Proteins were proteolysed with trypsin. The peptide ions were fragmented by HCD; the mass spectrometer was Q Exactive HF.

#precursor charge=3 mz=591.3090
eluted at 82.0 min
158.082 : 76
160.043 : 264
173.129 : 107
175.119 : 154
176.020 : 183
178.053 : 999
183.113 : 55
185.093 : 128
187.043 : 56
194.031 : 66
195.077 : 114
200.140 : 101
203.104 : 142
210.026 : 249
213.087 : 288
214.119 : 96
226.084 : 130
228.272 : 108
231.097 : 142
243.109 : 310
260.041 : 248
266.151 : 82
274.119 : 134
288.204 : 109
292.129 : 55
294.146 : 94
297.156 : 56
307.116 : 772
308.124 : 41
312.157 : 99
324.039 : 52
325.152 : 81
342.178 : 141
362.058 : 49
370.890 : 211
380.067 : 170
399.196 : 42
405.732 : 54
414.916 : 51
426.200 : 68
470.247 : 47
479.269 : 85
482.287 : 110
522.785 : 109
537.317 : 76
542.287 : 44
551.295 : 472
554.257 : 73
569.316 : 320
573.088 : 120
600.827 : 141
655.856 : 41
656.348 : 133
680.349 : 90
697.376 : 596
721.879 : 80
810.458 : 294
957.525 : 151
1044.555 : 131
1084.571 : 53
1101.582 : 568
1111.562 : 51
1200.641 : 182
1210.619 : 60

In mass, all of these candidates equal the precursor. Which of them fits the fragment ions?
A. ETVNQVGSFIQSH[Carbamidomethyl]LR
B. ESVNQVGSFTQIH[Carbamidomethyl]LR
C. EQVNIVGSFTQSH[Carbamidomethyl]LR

Option A. Matched b and y ions: 17 for A, 3 for B and 5 for C.

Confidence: fairly confident, 90%
Peak labels: 697.38 y5; 1101.58 y9; 551.30 y9^2; 569.32 y4; 243.11 int. NQ; 810.46 y6; 213.09 b2-18; 1200.64 y10; 175.12 y1; 957.53 y7; 203.10 a2; 231.10 b2; 342.18 int. VNQ; 600.83 y10^2; 274.12 int. GSF-18; 656.35 y11-17^2; 1044.56 y8; 482.29 y3; 522.79 y8^2; 288.20 y2; 312.16 b3-18; 214.12 int. VN; 680.35 y5-17; 479.27 y7^2; 721.88 y12^2; 554.26 b5-18; 426.20 b4-18; 292.13 int. GSF; 405.73 y6^2; 542.29 y9-18^2; 655.86 y11-18^2